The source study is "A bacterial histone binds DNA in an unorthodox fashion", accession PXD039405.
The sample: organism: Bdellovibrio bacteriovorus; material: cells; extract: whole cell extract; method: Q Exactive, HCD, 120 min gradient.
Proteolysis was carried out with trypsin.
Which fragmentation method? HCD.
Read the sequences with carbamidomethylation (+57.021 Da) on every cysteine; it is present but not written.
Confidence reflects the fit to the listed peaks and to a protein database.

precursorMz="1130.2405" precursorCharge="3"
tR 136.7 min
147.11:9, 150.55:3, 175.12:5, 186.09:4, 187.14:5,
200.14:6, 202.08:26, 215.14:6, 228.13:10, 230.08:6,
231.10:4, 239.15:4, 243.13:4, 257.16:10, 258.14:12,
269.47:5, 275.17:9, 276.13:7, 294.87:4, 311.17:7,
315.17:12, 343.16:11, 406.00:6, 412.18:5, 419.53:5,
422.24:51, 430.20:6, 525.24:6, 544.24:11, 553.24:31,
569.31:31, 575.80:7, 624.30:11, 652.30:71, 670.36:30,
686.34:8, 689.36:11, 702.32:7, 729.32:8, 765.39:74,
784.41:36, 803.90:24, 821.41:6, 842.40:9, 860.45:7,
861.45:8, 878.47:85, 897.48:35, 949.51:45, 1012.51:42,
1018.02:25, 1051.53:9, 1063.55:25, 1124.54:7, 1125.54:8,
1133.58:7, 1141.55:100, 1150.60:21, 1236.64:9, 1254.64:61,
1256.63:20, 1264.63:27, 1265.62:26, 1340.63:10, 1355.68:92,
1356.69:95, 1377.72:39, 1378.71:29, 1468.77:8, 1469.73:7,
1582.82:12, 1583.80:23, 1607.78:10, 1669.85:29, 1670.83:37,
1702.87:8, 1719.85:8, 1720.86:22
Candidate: TEANHVLIANSNINDLSNLTIEDLNTFFQK
How sure: 0.99
Next best: -
Modifications: none
Cleavages seen: 25 of 29
Species: Bdellovibrio bacteriovorus
Precursor neutral mass: 3387.700 Da
Order taken from the database: T1-E2, A3-H5, N14-D15
Peaks accounted for: {"147.11": "y1", "186.09": "internal AN", "187.14": "internal LT-CO", "200.14": "internal NI-CO", "202.08": "internal NS", "215.14": "internal LT", "228.13": "internal NI", "230.08": "internal ND", "231.10": "b2", "243.13": "internal IE", "257.16": "y2-H2O", "258.14": "y2-NH3", "275.17": "y2", "276.13": "internal FQ", "315.17": "internal SNI", "343.16": "internal IND", "422.24": "y3", "430.20": "internal NDLS", "525.24": "a5", "553.24": "b5", "569.31": "y4", "575.80": "b11^2", "624.30": "b12-NH3^2", "652.30": "b6", "670.36": "y5", "689.36": "b13^2", "765.39": "b7", "784.41": "y6", "803.90": "b15^2", "860.45": "b16^2", "861.45": "b8-NH3", "878.47": "b8", "897.48": "y7", "949.51": "b9", "1012.51": "y8", "1063.55": "b10", "1133.58": "b11-NH3", "1141.55": "y9", "1150.60": "b11", "1236.64": "y10-H2O", "1254.64": "y10", "1264.63": "b12", "1355.68": "y11", "1356.69": "y11+i", "1377.72": "b13", "1468.77": "y12", "1582.82": "y13", "1669.85": "y14", "1719.85": "b16"}